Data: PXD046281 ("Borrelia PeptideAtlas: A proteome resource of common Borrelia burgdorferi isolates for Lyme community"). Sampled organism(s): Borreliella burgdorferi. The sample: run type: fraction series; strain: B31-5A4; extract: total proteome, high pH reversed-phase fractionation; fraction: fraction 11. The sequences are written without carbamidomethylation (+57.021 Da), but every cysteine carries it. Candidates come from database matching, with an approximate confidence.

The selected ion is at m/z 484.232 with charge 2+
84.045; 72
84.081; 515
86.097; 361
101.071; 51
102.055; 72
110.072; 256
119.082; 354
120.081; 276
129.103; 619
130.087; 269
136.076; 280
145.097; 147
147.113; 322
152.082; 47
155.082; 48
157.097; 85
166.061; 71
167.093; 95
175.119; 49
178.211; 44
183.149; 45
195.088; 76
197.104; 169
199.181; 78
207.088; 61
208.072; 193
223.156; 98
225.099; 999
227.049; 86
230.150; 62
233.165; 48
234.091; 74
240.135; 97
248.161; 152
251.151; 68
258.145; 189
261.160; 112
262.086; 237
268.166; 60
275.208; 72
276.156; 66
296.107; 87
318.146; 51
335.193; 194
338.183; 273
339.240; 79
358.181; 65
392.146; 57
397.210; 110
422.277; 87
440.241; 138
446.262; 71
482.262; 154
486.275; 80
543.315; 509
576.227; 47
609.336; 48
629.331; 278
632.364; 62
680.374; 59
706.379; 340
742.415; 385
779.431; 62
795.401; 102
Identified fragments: Imm-E-H2O = 84.045 | Imm-K-NH3 = 84.081 | Imm-L/I = 86.097 | Imm-E = 102.055 | y1-H2O = 129.103 | y1-NH3 = 130.087 | Imm-Y = 136.076 | y1 = 147.113 | a2 = 234.091 | y2-H2O = 258.145 | b2 = 262.086 | internal PGL = 268.166 | y2 = 276.156 | internal YPG = 318.146 | internal PGLE = 397.210 | y4 = 446.262 | y5 = 543.315 | y6 = 706.379
Ranking:
1) TCYPGLEK (confident)
Modifications: only the fixed ones; Chemical formula: C42H66N10O14S; Intensity explained: 40%; Bond coverage: 5 of 7; Neutral mass: 966.449 Da; Stretches of unproven order: T1-C2, G5-L6